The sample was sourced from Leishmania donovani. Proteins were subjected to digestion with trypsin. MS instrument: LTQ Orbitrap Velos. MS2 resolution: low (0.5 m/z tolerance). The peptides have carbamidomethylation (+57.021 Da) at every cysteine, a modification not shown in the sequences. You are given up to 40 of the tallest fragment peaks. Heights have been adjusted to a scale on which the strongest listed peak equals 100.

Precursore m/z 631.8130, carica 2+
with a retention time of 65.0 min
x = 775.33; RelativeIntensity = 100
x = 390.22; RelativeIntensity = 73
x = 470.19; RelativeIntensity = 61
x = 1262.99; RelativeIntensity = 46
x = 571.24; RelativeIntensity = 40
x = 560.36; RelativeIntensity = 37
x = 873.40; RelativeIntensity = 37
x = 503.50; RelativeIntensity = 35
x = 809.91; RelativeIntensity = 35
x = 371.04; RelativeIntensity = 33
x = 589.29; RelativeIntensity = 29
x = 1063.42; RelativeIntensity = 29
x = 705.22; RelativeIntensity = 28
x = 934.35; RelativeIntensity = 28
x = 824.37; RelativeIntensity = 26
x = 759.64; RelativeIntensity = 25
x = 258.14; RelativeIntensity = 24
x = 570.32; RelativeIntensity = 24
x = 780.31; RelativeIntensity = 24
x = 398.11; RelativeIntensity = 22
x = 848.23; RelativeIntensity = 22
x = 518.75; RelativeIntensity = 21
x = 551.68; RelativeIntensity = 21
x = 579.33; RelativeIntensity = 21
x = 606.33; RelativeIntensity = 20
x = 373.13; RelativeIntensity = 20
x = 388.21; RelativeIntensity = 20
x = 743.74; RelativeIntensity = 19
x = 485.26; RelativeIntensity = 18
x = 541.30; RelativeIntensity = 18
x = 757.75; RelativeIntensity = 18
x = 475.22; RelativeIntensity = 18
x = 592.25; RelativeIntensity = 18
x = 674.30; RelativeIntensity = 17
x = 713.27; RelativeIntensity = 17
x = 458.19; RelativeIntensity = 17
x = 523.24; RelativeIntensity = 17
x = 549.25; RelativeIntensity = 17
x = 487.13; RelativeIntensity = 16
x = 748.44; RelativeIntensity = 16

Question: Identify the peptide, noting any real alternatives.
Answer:
- EVCVTNGITNR, secure

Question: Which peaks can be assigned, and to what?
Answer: 390.22: y3 +TNR, 503.50: y4 +I, 560.36: y5 +G, 674.30: y6 +N, 775.33: y7 +T, 388.21: y7^2+, 589.29: b5, 873.40: b8 +NGI, 373.13: y3-NH3, 485.26: y4-H2O, 470.19: b4-H2O, 571.24: b5-H2O